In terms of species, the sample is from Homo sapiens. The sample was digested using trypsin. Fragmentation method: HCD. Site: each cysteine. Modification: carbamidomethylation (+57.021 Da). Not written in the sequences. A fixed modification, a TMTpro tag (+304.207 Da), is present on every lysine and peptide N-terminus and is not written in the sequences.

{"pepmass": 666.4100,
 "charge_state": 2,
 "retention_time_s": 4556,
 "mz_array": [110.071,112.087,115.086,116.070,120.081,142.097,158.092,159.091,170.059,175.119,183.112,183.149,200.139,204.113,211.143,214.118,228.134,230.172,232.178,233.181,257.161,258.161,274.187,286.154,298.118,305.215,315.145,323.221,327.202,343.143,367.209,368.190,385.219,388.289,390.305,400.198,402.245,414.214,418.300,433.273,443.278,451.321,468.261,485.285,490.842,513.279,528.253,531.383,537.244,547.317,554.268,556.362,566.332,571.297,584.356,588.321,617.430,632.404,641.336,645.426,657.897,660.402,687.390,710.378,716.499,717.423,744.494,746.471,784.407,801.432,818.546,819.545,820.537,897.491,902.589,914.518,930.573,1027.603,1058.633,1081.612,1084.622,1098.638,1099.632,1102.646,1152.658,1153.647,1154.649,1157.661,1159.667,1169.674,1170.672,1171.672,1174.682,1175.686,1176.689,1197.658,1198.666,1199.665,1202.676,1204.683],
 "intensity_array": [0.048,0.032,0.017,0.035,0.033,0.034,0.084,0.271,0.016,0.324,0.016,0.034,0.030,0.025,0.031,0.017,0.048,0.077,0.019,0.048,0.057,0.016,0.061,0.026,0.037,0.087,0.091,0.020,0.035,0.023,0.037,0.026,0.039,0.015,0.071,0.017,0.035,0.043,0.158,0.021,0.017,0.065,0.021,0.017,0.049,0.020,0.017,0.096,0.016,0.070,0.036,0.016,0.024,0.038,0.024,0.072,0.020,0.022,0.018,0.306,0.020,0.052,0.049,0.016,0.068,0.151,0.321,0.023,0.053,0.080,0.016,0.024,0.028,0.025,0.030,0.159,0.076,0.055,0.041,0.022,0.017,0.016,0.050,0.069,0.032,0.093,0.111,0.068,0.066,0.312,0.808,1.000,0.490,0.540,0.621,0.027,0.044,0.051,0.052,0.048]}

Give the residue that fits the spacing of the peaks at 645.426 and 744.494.
Gap of 99.068 observed, consistent with residue mass 99.068 for valine (V).

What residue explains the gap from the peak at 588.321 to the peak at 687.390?
Between the peaks lies a gap of 99.069, matching valine (V), for which the residue mass is 99.068.

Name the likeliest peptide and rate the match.
LLNVWQVR
Reliability: confident, 99%
Alternative assignments: -

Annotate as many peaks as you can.
175.119 y1; 274.187 y2; 402.245 y3; 588.321 y4; 687.390 y5; 801.432 y6; 914.518 y7; 418.300 b1; 531.383 b2; 645.426 b3; 744.494 b4; 930.573 b5; 1058.633 b6; 158.092 y1-NH3; 257.161 y2-NH3; 385.219 y3-NH3; 571.297 y4-NH3; 286.154 y4-NH3++; 784.407 y6-NH3; 897.491 y7-NH3; 390.305 a1; 617.430 a3; 716.499 a4; 657.897 precursor-NH3++; 327.202 int(LNV); 400.198 int(NVW); 414.214 int(VWQ); 513.279 int(LNVW); 528.253 int(NVWQ); 112.087 immonium R-NH3; 159.091 immonium W; 305.215 whole tag